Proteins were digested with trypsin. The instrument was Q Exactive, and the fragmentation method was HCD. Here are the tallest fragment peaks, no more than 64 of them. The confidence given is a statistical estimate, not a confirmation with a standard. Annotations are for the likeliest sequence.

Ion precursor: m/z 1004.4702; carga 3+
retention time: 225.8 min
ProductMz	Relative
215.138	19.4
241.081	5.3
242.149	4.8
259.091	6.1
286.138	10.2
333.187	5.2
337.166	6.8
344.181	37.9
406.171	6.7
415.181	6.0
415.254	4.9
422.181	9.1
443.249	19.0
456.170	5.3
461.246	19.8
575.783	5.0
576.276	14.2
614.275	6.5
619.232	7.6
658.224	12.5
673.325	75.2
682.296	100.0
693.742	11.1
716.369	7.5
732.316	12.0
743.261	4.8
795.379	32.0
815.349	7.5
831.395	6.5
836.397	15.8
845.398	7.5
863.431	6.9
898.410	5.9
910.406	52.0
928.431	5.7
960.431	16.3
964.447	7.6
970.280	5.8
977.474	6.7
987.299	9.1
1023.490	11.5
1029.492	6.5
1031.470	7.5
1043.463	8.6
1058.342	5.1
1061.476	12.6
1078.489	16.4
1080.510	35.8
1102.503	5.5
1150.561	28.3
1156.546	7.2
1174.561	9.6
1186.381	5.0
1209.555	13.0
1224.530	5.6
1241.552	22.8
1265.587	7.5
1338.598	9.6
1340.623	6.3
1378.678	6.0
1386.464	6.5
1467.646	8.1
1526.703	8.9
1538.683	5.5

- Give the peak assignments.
  215.138 -> b2, 241.081 -> int EE-H2O, 259.091 -> int EE, 286.138 -> int GID, 344.181 -> b3, 415.181 -> int Q[Deamidated]GID, 415.254 -> a4, 422.181 -> y3, 443.249 -> b4, 456.170 -> int PDDQ, 619.232 -> int PDDQY, 682.296 -> y5, 732.316 -> int PDDQYI, 795.379 -> y6, 898.410 -> b8, 910.406 -> y7, 1023.490 -> y8, 1043.463 -> b9-H2O, 1061.476 -> b9, 1080.510 -> y9, 1156.546 -> b10-H2O, 1174.561 -> b10, 1209.555 -> y10, 1338.598 -> y11, 1467.646 -> y12, 1538.683 -> y13

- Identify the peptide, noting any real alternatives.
  #1 TIEVPDDQYILDAAEEQ[Deamidated]GIDLPYSC[Carbamidomethyl]R	high, 99%